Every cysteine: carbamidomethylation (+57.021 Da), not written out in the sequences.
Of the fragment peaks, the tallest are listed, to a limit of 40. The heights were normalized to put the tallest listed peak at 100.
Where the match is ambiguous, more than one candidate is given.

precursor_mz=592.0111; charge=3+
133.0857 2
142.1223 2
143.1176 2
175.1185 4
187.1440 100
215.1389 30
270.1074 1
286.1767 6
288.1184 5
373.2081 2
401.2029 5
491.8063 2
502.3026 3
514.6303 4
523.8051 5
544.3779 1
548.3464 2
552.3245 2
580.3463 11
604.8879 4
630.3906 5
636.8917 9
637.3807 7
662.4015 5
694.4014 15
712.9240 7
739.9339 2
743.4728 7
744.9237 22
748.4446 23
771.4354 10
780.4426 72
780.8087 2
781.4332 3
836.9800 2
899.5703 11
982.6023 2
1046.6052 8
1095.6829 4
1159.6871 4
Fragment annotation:
175.1185  y1
502.3026  y4
630.3906  y5
743.4728  y6
899.5703  y8
1046.6052  y9
523.8051  y9²⁺
1159.6871  y10
580.3463  y10²⁺
636.8917  y11²⁺
694.4014  y12²⁺
744.9237  y13²⁺
780.4426  y14²⁺
836.9800  y15²⁺
215.1389  b2
286.1767  b3
982.6023  y9-CH4SO
491.8063  y9-CH4SO²⁺
1095.6829  y10-CH4SO
548.3464  y10-CH4SO²⁺
604.8879  y11-CH4SO²⁺
662.4015  y12-CH4SO²⁺
712.9240  y13-CH4SO²⁺
748.4446  y14-CH4SO²⁺
771.4354  y14-H2O²⁺
187.1440  a2
270.1074  internal-ATD-H2O
288.1184  internal-ATD
401.2029  internal-LATD
Hits:
1. TLATDILM[Oxidation]GVLKEVVR (prob. 0.99)
Chemical formula: C78H140N20O24S
Calculated mass: 1773.0070 Da
Precursor error: +2.5 ppm
Matched intensity: 93%
Source protein: ATP-dependent RNA helicase DHX15 (DHX15, O43143)
Position in protein: 266-281
Measured neutral mass: 1773.011 Da

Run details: Sample organism: Homo sapiens. Conditions of this sample: strain: HEK-293T; material: cells. Protease used: trypsin. Instrument: Q Exactive, HCD.